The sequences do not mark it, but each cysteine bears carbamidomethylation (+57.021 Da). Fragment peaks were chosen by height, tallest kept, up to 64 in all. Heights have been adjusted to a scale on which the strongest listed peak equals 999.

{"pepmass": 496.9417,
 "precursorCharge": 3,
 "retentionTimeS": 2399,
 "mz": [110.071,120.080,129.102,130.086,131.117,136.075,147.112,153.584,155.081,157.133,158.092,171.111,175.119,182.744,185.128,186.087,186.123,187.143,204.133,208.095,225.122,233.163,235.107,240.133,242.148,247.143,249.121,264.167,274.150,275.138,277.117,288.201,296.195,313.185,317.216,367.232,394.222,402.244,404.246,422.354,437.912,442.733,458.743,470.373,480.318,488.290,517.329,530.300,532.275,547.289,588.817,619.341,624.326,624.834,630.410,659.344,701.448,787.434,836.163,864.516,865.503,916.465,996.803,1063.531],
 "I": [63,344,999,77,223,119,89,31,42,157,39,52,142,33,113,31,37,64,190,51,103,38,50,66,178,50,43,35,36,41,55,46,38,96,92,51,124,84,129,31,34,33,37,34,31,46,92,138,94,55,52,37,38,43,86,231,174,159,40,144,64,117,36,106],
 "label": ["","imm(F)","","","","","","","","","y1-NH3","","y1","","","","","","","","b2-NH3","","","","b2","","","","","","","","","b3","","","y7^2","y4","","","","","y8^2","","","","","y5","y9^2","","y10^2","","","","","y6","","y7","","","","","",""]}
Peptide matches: {"LQALFEKEQAGVR": "99%"}
Modified residues: none
Molecular formula: C66H109N19O20
Monoisotopic mass: 1487.8096 Da
Explained intensity: 29%
Species: Nitrospira moscoviensis
Measured neutral mass: 1487.803 Da
Residues whose order the peaks leave open: L1-Q2, A10-V12
Another precursor seems to contribute: KYAILSLGK [z=2] - y1 147.112, y2 204.133, y3 317.216, y4 404.246, y5 517.329, y6 630.410, y7 701.448, y8 864.516

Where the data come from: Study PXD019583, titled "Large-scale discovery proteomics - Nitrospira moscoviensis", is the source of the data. Sample origin: Nitrospira moscoviensis. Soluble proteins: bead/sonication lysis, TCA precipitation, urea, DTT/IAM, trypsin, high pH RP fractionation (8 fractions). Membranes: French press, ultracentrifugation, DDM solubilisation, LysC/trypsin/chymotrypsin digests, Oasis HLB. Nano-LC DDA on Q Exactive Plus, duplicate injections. Protease used: trypsin.